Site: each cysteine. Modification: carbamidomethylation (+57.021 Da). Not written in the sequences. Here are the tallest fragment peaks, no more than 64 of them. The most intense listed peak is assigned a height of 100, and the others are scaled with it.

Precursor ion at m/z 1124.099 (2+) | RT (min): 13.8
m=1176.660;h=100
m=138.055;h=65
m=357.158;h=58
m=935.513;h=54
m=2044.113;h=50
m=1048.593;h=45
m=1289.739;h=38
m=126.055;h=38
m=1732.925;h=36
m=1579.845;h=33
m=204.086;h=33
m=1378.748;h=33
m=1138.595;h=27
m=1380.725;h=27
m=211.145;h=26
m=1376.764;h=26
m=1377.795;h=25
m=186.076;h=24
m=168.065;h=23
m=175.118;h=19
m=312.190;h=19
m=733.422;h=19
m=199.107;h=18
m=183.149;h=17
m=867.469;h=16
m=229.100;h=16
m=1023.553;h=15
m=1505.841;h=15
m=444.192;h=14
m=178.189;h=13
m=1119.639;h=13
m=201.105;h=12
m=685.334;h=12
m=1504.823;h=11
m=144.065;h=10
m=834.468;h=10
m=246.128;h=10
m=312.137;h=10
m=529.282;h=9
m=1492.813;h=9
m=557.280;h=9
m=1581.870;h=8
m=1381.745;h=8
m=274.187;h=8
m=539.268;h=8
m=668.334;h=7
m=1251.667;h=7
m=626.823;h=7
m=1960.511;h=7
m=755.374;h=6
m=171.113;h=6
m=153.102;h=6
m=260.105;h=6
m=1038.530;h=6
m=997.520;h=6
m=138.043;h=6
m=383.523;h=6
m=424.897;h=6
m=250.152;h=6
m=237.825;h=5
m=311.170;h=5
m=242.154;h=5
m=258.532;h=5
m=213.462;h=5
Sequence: LPTPMQSLGAITTGTSTIVR with O-linked sugar of composition HexNAc1 (+203.079 Da); the site is not settled [highly likely, 90%]
Measured neutral mass: 2246.183 Da
Peak labels:
* 138.055 = HexNAc fragment oxonium
* 144.065 = HexNAc fragment oxonium
* 168.065 = HexNAc-2H2O oxonium
* 171.113 = internal-LG
* 175.118 = y1
* 183.149 = a2
* 186.076 = HexNAc-H2O oxonium
* 199.107 = internal-PT
* 201.105 = internal-PM-CO
* 204.086 = HexNAc oxonium
* 211.145 = b2
* 229.100 = internal-PM
* 260.105 = internal-MQ
* 274.187 = y2
* 312.190 = b3
* 357.158 = internal-PMQ
* 444.192 = internal-PMQS
* 668.334 = b6
* 733.422 = y7
* 755.374 = b7
* 834.468 = y8
* 935.513 = y9
* 1048.593 = y10
* 1119.639 = y11
* 1176.660 = y12
* 1289.739 = y13
* 1376.764 = y14
* 1504.823 = y15
* 1732.925 = y17
* 2044.113 = Y0

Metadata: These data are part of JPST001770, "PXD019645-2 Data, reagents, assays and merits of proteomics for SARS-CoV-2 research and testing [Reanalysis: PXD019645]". Proteins were proteolysed with trypsin. Instrument: Orbitrap Fusion Lumos.